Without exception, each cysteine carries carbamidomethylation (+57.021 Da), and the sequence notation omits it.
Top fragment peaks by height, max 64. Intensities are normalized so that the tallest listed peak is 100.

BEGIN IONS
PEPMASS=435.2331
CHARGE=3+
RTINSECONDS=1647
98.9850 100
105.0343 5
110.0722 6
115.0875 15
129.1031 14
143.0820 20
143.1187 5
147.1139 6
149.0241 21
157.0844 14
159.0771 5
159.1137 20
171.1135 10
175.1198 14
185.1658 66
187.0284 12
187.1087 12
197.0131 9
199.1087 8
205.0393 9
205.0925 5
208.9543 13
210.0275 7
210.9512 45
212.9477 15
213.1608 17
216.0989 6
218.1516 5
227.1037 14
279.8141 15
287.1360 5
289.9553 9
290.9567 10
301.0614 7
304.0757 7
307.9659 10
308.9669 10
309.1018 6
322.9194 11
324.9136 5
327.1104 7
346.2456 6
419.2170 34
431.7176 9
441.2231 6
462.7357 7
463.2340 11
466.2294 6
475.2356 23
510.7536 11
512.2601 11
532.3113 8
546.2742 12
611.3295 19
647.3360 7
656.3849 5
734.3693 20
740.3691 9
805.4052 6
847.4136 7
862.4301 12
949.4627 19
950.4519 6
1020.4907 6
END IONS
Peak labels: 147.1139 [y(1)], 218.1516 [y(2)], 346.2456 [y(3)], 532.3113 [y(5)], 647.3360 [y(6)], 734.3693 [y(7)], 805.4052 [y(8)], 862.4301 [y(9)], 431.7176 [y(9)++], 949.4627 [y(10)], 475.2356 [y(10)++], 1020.4907 [y(11)], 510.7536 [y(11)++], 546.2742 [y(12)++], 213.1608 [b(2)], 129.1031 [y(1)-H2O], 466.2294 [y(10)-H2O++], 185.1658 [a(2)], 216.0989 [int. ASG], 287.1360 [int. AASG]
Plausible peptides:
1. IVAASGASDADKAK (confidence 99%)
Matched intensity: 31%
Backbone bonds with an ion: 11 of 13
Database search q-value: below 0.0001
Neutral mass: 1302.677 Da
Residues the ladder does not order: I1-V2, A10-D11

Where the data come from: Cleaved with trypsin. Run on Q Exactive.